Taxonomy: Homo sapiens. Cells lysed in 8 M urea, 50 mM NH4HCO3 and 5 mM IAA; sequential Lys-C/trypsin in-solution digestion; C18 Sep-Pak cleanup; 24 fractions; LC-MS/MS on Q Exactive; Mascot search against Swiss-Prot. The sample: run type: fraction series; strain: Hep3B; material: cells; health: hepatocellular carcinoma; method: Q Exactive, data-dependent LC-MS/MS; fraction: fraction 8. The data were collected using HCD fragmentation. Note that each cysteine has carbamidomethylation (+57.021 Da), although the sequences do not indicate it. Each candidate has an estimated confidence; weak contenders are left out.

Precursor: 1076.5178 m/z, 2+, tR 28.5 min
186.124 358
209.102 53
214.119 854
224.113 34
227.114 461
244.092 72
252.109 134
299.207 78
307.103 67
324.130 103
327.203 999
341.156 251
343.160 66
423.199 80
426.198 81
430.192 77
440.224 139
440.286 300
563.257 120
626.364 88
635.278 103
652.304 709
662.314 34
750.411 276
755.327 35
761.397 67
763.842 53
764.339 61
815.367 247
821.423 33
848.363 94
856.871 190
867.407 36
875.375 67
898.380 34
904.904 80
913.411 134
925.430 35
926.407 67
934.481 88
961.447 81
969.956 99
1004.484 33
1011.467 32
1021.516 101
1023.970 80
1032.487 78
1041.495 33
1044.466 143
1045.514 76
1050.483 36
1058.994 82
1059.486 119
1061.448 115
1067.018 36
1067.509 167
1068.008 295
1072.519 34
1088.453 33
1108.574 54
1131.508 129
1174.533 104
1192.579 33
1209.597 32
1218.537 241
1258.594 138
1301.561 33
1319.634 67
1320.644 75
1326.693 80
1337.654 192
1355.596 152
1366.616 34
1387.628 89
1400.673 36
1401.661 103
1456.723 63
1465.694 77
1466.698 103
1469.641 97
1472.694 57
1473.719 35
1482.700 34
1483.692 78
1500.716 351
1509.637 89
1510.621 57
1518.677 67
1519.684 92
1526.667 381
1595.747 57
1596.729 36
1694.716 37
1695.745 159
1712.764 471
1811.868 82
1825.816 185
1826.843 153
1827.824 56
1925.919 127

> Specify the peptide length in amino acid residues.
19 amino acid residues.

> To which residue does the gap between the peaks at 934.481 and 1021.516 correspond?
The spacing comes out at 87.035. That corresponds to serine (S), residue mass 87.032.

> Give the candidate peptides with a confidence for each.
NVIIWGNHSSTQYPDVNHA
P(correct): 99%

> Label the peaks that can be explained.
y2 +HA = 227.114 | y3 +N = 341.156 | y4 +V = 440.224 | y6 +PD = 652.304 | y7 +Y = 815.367 | y9 +TQ = 1044.466 | y10 +S = 1131.508 | y11 +S = 1218.537 | y12 +H = 1355.596 | y13 +N = 1469.641 | y14 +G = 1526.667 | y14²⁺ = 763.842 | y15²⁺ +W = 856.871 | y16 +I = 1825.816 | y16²⁺ = 913.411 | y17²⁺ +I = 969.956 | b2 +NV = 214.119 | b3 +I = 327.203 | b4 +I = 440.286 | b5 +W = 626.364 | b8 +GNH = 934.481 | b9 +S = 1021.516 | b11 +ST = 1209.597 | b12 +Q = 1337.654 | b13 +Y = 1500.716 | b16 +PDV = 1811.868 | b17 +N = 1925.919 | y2-H2O = 209.102 | y3-NH3 = 324.130 | y4-NH3 = 423.199 | y6-NH3 = 635.278 | y8-NH3 = 926.407 | y14-NH3 = 1509.637 | y14-NH3²⁺ = 755.327 | y15-H2O = 1694.716 | y15-NH3²⁺ = 848.363 | y16-NH3²⁺ = 904.904 | y17-NH3²⁺ = 961.447 | b9-NH3 = 1004.484 | b11-NH3 = 1192.579 | b12-H2O = 1319.634 | b12-NH3 = 1320.644 | b13-H2O = 1482.700 | b13-NH3 = 1483.692 | a2 = 186.124 | a3 = 299.207 | precursor-H2O²⁺ = 1067.509 | precursor-NH3²⁺ = 1068.008 | internal-NH-CO = 224.113 | internal-NH = 252.109 | internal-PDVN = 426.198 | internal-PDVNH = 563.257 | y14²⁺ 13C = 764.339

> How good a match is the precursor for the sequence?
+3.6 ppm, based on a calculated m/z of 1076.5140.

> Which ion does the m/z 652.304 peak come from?
At m/z 652.304: y6, corresponding to the last 6 residues (PDVNHA), charge 1+.

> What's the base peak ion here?
The peak at m/z 327.203 is assigned to b3, which represents the first 3 residues (NVI), charge 1+.

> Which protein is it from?
Malate dehydrogenase, cytoplasmic (MDH1, P40925), residues 180 to 198.